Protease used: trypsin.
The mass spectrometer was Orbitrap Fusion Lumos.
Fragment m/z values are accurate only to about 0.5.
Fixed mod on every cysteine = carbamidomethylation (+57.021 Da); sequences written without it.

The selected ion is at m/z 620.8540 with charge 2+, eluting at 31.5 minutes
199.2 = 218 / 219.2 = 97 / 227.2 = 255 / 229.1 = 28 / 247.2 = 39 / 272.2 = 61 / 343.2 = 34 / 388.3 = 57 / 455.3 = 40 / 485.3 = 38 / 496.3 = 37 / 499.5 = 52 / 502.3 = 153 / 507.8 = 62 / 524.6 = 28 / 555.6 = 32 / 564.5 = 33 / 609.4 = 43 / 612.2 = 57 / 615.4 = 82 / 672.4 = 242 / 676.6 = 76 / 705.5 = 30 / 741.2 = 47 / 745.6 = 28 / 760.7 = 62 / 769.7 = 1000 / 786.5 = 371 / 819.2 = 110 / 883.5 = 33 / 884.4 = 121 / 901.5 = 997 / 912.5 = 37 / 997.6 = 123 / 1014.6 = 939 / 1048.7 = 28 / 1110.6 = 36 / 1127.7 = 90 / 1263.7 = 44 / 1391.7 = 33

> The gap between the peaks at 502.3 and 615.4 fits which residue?
The gap amounts to 113.1; the matching residue is leucine or isoleucine (L/I) at residue mass 113.1.

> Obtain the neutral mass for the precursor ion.
Using (m/z − 1.00728) × 2, the mass is 1239.693 Da.

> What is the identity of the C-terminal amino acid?
Residue: arginine (R).

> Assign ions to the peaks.
388.3 (y4); 502.3 (y5 +N); 615.4 (y6 +L); 672.4 (y7 +G); 786.5 (y8 +N); 901.5 (y9 +D); 1014.6 (y10 +I); 507.8 (y10²⁺); 1127.7 (y11 +L); 564.5 (y11²⁺); 227.2 (b2 +LL); 455.3 (b4 +ID); 485.3 (y5-NH3); 883.5 (y9-H2O); 884.4 (y9-NH3); 997.6 (y10-NH3); 1110.6 (y11-NH3); 609.4 (b6-NH3); 1048.7 (b11-H2O); 199.2 (a2)

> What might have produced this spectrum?
LLIDNGLNGGVR (99%)

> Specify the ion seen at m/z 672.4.
m/z 672.4 corresponds to y7, i.e. the last 7 residues (GLNGGVR), charge 1+.

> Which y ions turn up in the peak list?
y4, y5, y6, y7, y8, y9, y10 and y11.

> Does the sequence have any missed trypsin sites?
Zero missed sites.